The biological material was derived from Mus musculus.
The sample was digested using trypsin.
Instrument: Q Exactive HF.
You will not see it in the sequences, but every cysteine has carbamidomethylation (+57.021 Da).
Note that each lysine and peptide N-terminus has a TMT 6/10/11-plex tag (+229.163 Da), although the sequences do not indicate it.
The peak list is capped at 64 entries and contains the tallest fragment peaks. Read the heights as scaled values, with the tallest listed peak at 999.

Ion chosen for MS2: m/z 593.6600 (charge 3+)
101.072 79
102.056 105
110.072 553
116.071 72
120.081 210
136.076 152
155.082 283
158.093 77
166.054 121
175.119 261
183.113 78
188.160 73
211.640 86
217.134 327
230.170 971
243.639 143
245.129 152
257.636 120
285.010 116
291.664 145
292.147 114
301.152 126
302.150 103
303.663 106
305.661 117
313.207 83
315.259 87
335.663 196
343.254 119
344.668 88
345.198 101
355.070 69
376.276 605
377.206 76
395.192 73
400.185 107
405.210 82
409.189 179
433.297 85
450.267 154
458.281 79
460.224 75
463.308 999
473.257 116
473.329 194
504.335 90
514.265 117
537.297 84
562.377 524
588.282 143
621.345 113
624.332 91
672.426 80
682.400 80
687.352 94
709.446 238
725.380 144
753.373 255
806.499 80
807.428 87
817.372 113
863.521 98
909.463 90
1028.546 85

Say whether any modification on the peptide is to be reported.
Yes. Modification list: oxidation on M1.

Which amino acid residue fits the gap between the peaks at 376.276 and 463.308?
The distance between the peaks is 87.032, which fits the residue mass of serine (S), 87.032.

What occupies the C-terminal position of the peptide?
Lysine (K)

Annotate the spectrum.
{"376.276": "y1 +K", "463.308": "y2 +S", "562.377": "y3 +V", "709.446": "y4 +F", "806.499": "y5 +P", "863.521": "y6 +G", "377.206": "b1 +M[Oxidation]", "514.265": "b2 +H", "257.636": "b2++", "301.152": "b3++ +S", "344.668": "b4++ +S", "817.372": "b5 +E", "409.189": "b5++", "450.267": "b2-CH4SO", "537.297": "b3-CH4SO", "292.147": "b3-H2O++", "624.332": "b4-CH4SO", "335.663": "b4-H2O++", "753.373": "b5-CH4SO", "400.185": "b5-H2O++", "909.463": "b7-CH4SO", "155.082": "int. GP", "217.134": "int. PF-CO", "245.129": "int. PF", "302.150": "int. GPF", "102.056": "imm(E)", "110.072": "imm(H)", "120.081": "imm(F)", "230.170": "intact tag"}

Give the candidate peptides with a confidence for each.
M[Oxidation]HSSEVGPFVSK
Match confidence: secure

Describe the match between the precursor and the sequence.
By calculation the m/z is 593.6552, which means an error of +8.0 ppm.

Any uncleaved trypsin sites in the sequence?
Count: 0.

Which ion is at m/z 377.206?
The annotation at m/z 377.206 is b1, which stands for the first residue (M), charge 1+.

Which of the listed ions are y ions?
y1, y2, y3, y4, y5 and y6.